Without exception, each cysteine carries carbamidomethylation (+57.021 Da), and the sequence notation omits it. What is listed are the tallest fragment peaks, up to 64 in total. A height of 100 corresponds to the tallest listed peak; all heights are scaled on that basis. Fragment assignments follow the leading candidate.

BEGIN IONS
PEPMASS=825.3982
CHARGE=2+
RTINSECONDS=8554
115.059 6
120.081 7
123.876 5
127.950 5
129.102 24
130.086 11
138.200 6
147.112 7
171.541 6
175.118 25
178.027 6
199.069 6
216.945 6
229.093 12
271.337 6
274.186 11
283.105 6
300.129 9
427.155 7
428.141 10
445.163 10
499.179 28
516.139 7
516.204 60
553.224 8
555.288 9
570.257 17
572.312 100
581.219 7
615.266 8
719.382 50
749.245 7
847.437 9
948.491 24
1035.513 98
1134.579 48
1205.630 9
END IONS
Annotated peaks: 175.118 y1 +R, 274.186 y2 +V, 572.312 y5 +PSN, 719.382 y6 +F, 847.437 y7 +Q, 948.491 y8 +T, 1035.513 y9 +S, 1134.579 y10 +V, 1205.630 y11 +A, 445.163 b4, 516.204 b5 +A, 615.266 b6 +V, 555.288 y5-NH3, 199.069 b2-H2O, 427.155 b4-H2O, 428.141 b4-NH3, 499.179 b5-NH3, 229.093 int(NN), 300.129 int(NNA), 120.081 imm. F
Putative peptide: DTNNAVSTQFPSNVR
Est. probability: 99%
Mods: none; Molecular formula: C68H108N22O26; Monoisotopic mass: 1648.7805 Da; Precursor mass error: +0.8 ppm; Intensity explained: 80%; Protein: Ig-like domain-containing protein (TRIADDRAFT_55979, B3RTM6); Neutral mass: 1648.782 Da; Order not fixed by the main ion series: D1-N4, P11-N13

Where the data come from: The sample originates from Trichoplax sp. H2. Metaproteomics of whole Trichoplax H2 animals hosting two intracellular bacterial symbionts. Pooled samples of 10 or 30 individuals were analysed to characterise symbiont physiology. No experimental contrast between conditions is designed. Sample details: material: whole animals. Digestion enzyme: trypsin. Instrument used: Q Exactive. Fragmentation used: HCD.